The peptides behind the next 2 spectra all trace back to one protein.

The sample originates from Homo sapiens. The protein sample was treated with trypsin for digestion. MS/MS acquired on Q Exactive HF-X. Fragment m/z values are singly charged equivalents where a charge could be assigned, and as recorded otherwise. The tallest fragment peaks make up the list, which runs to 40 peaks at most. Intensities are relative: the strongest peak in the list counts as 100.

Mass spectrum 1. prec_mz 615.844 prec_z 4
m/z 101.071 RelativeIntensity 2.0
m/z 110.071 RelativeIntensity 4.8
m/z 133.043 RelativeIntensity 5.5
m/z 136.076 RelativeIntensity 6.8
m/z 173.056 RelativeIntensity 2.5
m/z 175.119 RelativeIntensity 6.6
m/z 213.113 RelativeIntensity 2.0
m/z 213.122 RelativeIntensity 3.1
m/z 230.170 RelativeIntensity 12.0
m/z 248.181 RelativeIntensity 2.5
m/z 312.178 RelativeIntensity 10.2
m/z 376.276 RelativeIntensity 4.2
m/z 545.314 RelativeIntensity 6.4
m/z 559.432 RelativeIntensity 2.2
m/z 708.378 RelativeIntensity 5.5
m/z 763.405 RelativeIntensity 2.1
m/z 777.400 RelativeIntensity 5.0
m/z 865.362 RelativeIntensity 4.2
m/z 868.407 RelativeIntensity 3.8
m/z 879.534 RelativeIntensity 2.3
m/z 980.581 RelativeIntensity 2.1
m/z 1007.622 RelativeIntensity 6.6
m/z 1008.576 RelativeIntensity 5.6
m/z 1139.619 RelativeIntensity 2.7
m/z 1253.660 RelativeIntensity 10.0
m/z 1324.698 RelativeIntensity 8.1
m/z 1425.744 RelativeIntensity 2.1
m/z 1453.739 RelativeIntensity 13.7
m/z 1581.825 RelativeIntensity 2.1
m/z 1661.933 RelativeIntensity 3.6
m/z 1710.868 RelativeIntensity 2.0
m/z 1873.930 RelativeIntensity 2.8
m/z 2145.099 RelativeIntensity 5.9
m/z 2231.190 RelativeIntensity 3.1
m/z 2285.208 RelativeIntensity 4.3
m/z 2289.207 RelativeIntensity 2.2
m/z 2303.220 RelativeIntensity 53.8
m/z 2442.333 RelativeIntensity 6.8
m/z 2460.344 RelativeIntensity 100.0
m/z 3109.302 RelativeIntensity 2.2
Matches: {"(+229.16)-K(+229.16)YEEMNAEISQFK(+229.16)R": "99%"}
Peak annotations: 101.07 Q immonium, 136.08 Y immonium, 175.12 y1, 230.17 tag ion, 559.43 a1, 879.53 b3, 980.58 a4, 1007.62 y6, 1008.58 b4, 1139.62 b5, 1253.66 b6, 1324.70 b7, 1425.74 a8, 1453.74 b8, 1581.83 y11, 1710.87 y12, 1873.93 y13, 2460.34 prec

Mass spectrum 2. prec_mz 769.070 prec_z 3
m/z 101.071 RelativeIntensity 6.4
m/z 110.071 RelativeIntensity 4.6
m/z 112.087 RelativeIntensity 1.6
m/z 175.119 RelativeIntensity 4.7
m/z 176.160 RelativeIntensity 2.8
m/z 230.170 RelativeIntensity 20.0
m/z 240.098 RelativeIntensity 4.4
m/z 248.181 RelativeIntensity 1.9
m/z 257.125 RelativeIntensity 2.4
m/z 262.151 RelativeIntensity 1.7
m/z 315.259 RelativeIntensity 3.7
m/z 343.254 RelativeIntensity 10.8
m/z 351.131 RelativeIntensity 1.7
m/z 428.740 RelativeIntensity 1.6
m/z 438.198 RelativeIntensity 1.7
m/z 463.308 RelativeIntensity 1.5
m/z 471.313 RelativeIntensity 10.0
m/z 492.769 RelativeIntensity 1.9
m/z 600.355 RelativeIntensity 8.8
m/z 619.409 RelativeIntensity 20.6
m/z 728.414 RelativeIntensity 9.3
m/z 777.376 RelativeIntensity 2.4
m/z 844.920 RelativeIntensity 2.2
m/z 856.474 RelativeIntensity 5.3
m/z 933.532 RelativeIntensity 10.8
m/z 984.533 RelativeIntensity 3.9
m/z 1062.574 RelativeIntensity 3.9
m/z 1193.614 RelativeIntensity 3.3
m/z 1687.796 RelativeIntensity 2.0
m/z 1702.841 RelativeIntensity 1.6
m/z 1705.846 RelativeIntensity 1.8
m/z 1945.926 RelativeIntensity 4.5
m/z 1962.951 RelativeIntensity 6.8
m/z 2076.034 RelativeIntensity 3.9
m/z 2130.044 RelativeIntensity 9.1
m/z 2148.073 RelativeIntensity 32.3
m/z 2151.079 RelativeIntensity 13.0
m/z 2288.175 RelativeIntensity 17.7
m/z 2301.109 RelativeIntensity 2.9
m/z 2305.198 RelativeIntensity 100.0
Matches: {"(+229.16)-LQEQQQQMEAQDK(+229.16)SR": "99%"}
Peak annotations: 101.07 Q immonium, 112.09 R-NH3 immonium, 175.12 y1, 230.17 tag ion, 262.15 y2, 315.26 a1, 343.25 b1, 471.31 b2, 600.36 b3, 619.41 y3, 728.41 b4, 844.92 y12-NH3^2+, 856.47 b5, 933.53 y6, 984.53 b6, 1062.57 y7, 1193.61 y8, 1705.85 y12, 1945.93 y14-NH3, 1962.95 y14, 2305.20 prec

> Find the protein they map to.
Guanylate-binding protein 6 (GBP6, Q6ZN66).

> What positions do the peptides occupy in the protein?
LQEQQQQMEAQDKSR (509-523), KYEEMNAEISQFKR (567-580).

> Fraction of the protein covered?
That is 29 of 633 residues, so 5%.